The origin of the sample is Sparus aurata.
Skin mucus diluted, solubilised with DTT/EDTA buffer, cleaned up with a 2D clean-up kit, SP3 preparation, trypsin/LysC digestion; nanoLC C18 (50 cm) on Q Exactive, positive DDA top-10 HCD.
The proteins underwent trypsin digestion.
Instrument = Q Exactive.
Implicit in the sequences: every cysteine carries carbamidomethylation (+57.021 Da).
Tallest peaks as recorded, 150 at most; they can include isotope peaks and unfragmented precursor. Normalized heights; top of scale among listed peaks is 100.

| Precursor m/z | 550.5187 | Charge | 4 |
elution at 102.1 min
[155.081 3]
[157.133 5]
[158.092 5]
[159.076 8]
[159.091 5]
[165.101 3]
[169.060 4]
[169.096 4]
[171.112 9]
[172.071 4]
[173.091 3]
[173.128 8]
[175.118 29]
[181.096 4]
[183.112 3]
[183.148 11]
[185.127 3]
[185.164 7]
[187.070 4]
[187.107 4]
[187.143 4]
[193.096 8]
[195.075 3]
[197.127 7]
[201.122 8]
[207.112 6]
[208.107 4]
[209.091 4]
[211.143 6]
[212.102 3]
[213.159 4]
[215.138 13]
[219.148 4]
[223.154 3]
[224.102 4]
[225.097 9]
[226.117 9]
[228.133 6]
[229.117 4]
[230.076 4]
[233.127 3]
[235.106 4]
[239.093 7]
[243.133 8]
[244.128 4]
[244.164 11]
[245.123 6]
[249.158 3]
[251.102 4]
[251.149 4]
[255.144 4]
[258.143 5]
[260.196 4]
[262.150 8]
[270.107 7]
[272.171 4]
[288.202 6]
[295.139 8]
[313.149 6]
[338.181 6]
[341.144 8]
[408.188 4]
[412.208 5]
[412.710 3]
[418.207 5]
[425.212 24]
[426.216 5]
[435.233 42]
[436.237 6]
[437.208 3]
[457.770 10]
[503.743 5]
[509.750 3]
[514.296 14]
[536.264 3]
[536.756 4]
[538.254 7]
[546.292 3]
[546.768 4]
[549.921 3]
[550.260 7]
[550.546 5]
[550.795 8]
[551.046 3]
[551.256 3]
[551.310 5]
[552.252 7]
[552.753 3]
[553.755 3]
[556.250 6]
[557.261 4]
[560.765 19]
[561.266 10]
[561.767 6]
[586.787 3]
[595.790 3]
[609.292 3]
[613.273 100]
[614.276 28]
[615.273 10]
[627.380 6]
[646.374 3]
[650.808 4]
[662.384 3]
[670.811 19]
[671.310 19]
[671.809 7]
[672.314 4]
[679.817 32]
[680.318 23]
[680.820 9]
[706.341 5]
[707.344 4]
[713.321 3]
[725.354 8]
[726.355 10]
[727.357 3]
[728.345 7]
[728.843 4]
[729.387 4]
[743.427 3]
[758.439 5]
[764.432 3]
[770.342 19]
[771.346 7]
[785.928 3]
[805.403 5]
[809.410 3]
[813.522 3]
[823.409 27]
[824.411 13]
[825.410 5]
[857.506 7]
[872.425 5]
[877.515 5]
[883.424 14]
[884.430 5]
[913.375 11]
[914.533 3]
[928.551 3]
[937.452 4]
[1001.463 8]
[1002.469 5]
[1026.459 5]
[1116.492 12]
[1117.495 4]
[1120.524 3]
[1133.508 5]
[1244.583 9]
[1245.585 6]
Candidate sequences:
- EGTALRDFEDKNPLGMYSR (prob. 99%)
Formula: C94H147N27O32S
Calculated monoisotopic mass: 2198.0426 Da
Species: Sparus aurata
Precursor neutral mass: 2198.046 Da
Residues the ladder does not order: E1-G2, T3-F8, E9-K11
Marked peaks: int TA-H2O (155.081), int AL-CO (157.133), y1-NH3 (158.092), a2 (159.076), b2-H2O (169.060), int LG (171.112), int TA (173.091), y1 (175.118), int PL-CO (183.148), int AL (185.127), b2 (187.070), int PL (211.143), int NP (212.102), int DK (244.128), y2-NH3 (245.123), int YS (251.102), y2 (262.150), b3-H2O (270.107), b4-H2O (341.144), y3-NH3 (408.188), y7 2+ (412.208), y7 2+ 13C (412.710), y3 (425.212), y3 13C (426.216), y11 3+ (437.208), y4 (556.250), y5 (613.273), y5 13C (614.276), b12-H2O 2+ (679.817), b12-H2O 2+ 13C (680.318), b12-H2O 2+ 13C2 (680.820), b7-H2O (725.354), y6 (726.355), y6 13C (727.357), b13-H2O 2+ (728.345), b13-H2O 2+ 13C (728.843), y7-H2O (805.403), y7 (823.409), y7 13C (824.411), y7 13C2 (825.410), b8-H2O (872.425), y8 (937.452), b9-H2O (1001.463), b9-H2O 13C (1002.469), b10-H2O (1116.492), b10-H2O 13C (1117.495), b11-H2O (1244.583), b11-H2O 13C (1245.585)